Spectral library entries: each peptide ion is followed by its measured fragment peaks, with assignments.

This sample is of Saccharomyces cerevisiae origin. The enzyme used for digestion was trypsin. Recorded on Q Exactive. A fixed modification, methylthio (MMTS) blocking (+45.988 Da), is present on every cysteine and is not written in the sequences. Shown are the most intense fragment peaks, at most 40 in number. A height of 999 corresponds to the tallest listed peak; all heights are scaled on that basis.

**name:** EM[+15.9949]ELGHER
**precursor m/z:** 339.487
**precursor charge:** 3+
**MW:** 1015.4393
       MZ Intensity       Ion
-----------------------------
   72.081       109
   74.061        58
   84.045       389 immonium E-H2O
   84.081       114
   86.097       356 immonium L/I
  102.055       245        a1
  110.071       237 immonium H
  112.087        39 immonium R-NH3
  129.102        82
  136.076        39
  139.086        46
  167.081       387
  167.093        41
  175.119       225        y1
  178.049        42
  185.092        36
  195.076       999
  197.128       148
  215.138       201
  221.114       347      y3++
  225.123        70
  232.106        44
  249.624       455      y4++
  259.074       175    b2-H2O
  275.140        54
  293.142        58
  296.124        53
  304.161       443        y2
  306.145       114
  306.168       105      y5++
  312.149        73
  324.119        71
  352.676        66
  361.682       702  y6-H2O++
  370.688        56      y6++
  391.208       101
  419.203        72
  441.220       144        y3
  498.241       506        y4
  611.325        77        y5
END
Est. probability: 0.99

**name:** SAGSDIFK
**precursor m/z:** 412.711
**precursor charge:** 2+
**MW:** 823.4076
       MZ Intensity       Ion
-----------------------------
   60.045       263        a1
   70.066       327
   72.081       385
   74.061       103
   84.045        89
   84.081       248 immonium K-NH3
   86.097       507 immonium L/I
   87.056       147
   88.040        30 immonium D
   89.060        37
  101.071        76
  102.055        71
  120.081        75 immonium F
  124.076        40
  129.102       260    y1-H2O
  130.086       135    y1-NH3
  131.081       999        a2
  136.075       127
  147.112       236        y1
  159.076       334        b2
  175.119        48
  187.144       147
  244.165       166
  251.102        83
  257.142        57
  260.086        73 internal GSD
  270.191        74
  276.170        36    y2-H2O
  280.129        49
  294.180       253        y2
  345.176        72
  373.171        56 internal GSDI
  407.264        73        y3
  416.222        54
  513.273        99
  546.288        38
  606.371        40
  609.326        52        y5
  666.344       430        y6
  737.385        52        y7
END
Est. probability: 0.99

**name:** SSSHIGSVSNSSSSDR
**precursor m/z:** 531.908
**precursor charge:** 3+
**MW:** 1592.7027
       MZ Intensity       Ion
-----------------------------
  110.071       149 immonium H
  129.101       520
  147.112       169
  175.118       646        y1
  201.085       159
  202.081       142 internal SN
  364.690       170
  377.177       141        y3
  399.159       182        b4
  415.412       127
  417.711       145
  464.205       999        y4
  551.242       908        y5
  638.279       917        y6
  656.295       249        b7
  662.311       140
  737.348       177    b8-H2O
  752.313       225        y7
  755.360       170        b8
  763.349       242
  822.319       173    y8-NH3
  824.383       162    b9-H2O
END
Est. probability: 0.99